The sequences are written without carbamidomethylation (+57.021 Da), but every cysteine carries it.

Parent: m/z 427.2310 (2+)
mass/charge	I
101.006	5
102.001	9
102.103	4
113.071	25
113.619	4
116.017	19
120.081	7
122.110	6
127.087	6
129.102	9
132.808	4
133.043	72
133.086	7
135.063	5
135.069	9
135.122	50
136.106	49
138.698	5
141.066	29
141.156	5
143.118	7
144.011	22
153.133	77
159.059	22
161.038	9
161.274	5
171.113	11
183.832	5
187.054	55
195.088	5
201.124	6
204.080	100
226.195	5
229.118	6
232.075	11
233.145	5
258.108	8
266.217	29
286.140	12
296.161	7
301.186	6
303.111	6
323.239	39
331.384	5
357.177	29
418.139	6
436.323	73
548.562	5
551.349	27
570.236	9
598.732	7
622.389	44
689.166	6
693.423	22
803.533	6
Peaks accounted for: 153.133 = y1 +K(+6.02); 266.217 = y2 +L; 323.239 = y3 +G; 436.323 = y4 +L; 551.349 = y5 +D; 622.389 = y6 +A; 693.423 = y7 +A; 232.075 = b2 +CA; 303.111 = b3 +A; 418.139 = b4 +D; 135.122 = y1-H2O; 136.106 = y1-NH3; 570.236 = b6-H2O; 133.043 = a1; 204.080 = a2; 143.118 = int(LG-CO); 171.113 = int(LG); 201.124 = int(DL-CO); 229.118 = int(DL); 258.108 = int(AAD); 286.140 = int(DLG); 357.177 = int(ADLG)
Rank 1: CAADLGLK(+6.02) (high, 99%)
Elemental formula: C29[13C]6H62N10O12S | Calculated mass: 852.4471 Da | Precursor error: +0.4 ppm | Share of listed intensity explained: 68% | Bond coverage: 7 of 7 | Protein match: Adenosine 5'-monophosphoramidase HINT1 (Hint1, P70349) | Position in protein: 84-91 | Organism: Mus musculus

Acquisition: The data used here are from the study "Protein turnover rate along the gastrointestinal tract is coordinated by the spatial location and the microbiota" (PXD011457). The specimen is from Mus musculus. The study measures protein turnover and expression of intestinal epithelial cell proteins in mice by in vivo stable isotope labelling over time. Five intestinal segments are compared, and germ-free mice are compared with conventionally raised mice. Conditions of this sample: treatment: germ-free. The peptides result from digestion with trypsin. Acquired with HCD fragmentation.